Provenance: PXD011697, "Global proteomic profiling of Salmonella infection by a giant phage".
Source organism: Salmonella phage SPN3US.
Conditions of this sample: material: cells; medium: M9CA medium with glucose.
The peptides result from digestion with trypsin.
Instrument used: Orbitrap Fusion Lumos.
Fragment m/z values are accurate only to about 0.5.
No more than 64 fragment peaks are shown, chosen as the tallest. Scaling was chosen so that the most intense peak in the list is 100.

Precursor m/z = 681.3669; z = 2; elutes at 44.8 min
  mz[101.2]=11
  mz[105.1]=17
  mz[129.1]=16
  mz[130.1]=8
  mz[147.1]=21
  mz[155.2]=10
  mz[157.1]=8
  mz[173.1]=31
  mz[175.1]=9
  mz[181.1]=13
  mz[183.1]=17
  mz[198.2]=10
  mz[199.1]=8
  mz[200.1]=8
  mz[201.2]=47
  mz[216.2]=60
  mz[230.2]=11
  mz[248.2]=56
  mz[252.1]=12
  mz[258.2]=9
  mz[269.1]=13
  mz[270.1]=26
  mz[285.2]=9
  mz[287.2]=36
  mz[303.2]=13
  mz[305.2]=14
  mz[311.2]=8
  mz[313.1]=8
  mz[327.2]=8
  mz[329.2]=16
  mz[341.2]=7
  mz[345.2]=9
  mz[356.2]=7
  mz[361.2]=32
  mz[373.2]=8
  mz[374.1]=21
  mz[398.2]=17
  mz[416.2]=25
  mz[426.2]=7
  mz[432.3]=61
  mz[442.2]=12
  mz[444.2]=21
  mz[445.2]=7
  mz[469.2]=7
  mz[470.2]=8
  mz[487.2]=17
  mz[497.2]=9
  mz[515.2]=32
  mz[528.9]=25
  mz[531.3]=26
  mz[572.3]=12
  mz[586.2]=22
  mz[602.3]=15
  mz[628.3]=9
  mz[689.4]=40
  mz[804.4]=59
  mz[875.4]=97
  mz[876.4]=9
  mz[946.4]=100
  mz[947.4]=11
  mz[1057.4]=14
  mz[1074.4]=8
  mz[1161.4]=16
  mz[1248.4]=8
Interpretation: LSSQAADSAVAITK
Chance of being right: 99%
PTMs: none; Formula: C57H100N16O22; Monoisotopic mass: 1360.7198 Da; Error: -0.4 ppm; Bond coverage: 12 of 13; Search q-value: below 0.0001; Protein match: Uncharacterized protein (SPN3US_0053, G5DEE6); Neutral mass: 1360.719 Da
Marked peaks: y10 (946.4); y9 (875.4); y4 (432.3); y8 (804.4); y2 (248.2); b2 (201.2); y7 (689.4); y3 (361.2); a2 (173.1); y5 (531.3); b3-H2O (270.1); y11-H2O^2+ (528.9); b4 (416.2); y1 (147.1); b5 (487.2); b4-H2O (398.2); b2-H2O (183.1); y12 (1161.4); y1-H2O (129.1); y6 (602.3); y10 M+1 (947.4); y2-H2O (230.2); y7^2+ (345.2); y9 M+1 (876.4); y11 (1074.4); b5-NH3 (470.2); b5-H2O (469.2)